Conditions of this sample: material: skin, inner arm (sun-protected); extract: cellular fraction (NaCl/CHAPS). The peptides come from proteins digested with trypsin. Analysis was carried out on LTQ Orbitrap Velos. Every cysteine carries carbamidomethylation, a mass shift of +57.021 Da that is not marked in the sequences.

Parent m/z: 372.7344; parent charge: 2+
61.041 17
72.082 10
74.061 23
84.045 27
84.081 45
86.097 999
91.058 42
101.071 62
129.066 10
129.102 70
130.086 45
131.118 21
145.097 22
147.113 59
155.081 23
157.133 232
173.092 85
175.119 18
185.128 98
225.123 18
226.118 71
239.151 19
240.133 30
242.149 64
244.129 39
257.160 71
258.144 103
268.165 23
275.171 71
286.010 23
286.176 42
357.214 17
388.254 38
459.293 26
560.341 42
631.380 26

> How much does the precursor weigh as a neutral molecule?
M = (m/z − 1.00728) × 2 = 743.454 Da.

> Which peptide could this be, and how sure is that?
LATALQK 0.99

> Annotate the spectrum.
74.061 imm. T, 84.045 imm. Q-NH3, 84.081 imm. K-NH3, 86.097 imm. L/I, 101.071 imm. Q, 129.102 y1-H2O, 130.086 y1-NH3, 145.097 internal AT-CO, 147.113 y1, 155.081 internal AT-H2O, 157.133 a2, 173.092 internal AT, 185.128 b2, 226.118 internal ATA-H2O, 242.149 internal LQ, 244.129 internal ATA, 257.160 y2-H2O, 258.144 y2-NH3, 268.165 b3-H2O, 275.171 y2, 286.176 b3, 357.214 b4, 388.254 y3, 459.293 y4, 560.341 y5, 631.380 y6

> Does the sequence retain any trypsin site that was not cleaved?
Zero.